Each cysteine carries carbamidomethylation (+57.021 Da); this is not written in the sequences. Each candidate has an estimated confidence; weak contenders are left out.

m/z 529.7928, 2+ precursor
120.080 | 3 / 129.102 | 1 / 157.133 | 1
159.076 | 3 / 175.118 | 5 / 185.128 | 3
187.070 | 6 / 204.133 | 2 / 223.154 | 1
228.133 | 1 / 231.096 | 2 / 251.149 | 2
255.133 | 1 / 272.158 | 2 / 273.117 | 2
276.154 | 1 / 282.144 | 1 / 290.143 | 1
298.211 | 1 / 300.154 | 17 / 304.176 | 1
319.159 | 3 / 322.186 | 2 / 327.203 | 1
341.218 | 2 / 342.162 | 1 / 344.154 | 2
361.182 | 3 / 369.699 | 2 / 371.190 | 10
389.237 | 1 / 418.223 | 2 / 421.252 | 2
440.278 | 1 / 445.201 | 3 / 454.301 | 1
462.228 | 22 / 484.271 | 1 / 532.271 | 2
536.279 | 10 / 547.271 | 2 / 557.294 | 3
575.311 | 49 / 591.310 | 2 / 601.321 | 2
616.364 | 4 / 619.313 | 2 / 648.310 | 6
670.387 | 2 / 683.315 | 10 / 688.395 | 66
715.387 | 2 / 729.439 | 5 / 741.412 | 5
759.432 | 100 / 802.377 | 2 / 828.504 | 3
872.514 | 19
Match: DALALLTADR
Chance of being right: 0.99
Runners-up: -
Elemental formula: C45H79N13O16
Precursor error: -5.4 ppm
Share of listed intensity explained: 77%
Bond coverage: 8 of 9
Neutral mass: 1057.571 Da
Peak annotations:
120.080 | 3 <unknown> / 129.102 | 1 <unknown> / 157.133 | 1 <int AL-CO>
159.076 | 3 <a2> / 175.118 | 5 <y1> / 185.128 | 3 <int AL>
187.070 | 6 <b2> / 204.133 | 2 <unknown> / 223.154 | 1 <unknown>
228.133 | 1 <unknown> / 231.096 | 2 <unknown> / 251.149 | 2 <unknown>
255.133 | 1 <unknown> / 272.158 | 2 <a3> / 273.117 | 2 <y2-NH3>
276.154 | 1 <unknown> / 282.144 | 1 <b3-H2O> / 290.143 | 1 <y2>
298.211 | 1 <int LAL> / 300.154 | 17 <b3> / 304.176 | 1 <unknown>
319.159 | 3 <unknown> / 322.186 | 2 <unknown> / 327.203 | 1 <unknown>
341.218 | 2 <unknown> / 342.162 | 1 <unknown> / 344.154 | 2 <y3-NH3>
361.182 | 3 <y3> / 369.699 | 2 <unknown> / 371.190 | 10 <b4>
389.237 | 1 <unknown> / 418.223 | 2 <unknown> / 421.252 | 2 <unknown>
440.278 | 1 <unknown> / 445.201 | 3 <y4-NH3> / 454.301 | 1 <unknown>
462.228 | 22 <y4> / 484.271 | 1 <b5> / 532.271 | 2 <unknown>
536.279 | 10 <unknown> / 547.271 | 2 <unknown> / 557.294 | 3 <unknown>
575.311 | 49 <y5> / 591.310 | 2 <unknown> / 601.321 | 2 <unknown>
616.364 | 4 <unknown> / 619.313 | 2 <unknown> / 648.310 | 6 <unknown>
670.387 | 2 <y6-H2O> / 683.315 | 10 <unknown> / 688.395 | 66 <y6>
715.387 | 2 <unknown> / 729.439 | 5 <unknown> / 741.412 | 5 <unknown>
759.432 | 100 <y7> / 802.377 | 2 <unknown> / 828.504 | 3 <unknown>
872.514 | 19 <y8>

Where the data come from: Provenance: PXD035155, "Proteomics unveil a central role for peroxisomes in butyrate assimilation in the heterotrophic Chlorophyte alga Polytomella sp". The sample was taken from Polytomella sp. SAG 198.80. Sample details: strain: SAG 198.80; material: cells; medium: HBP medium with butyrate (1 gC/L); time: exponential growth phase. For digestion, trypsin was used. Mass spectrometer used: Q Exactive HF.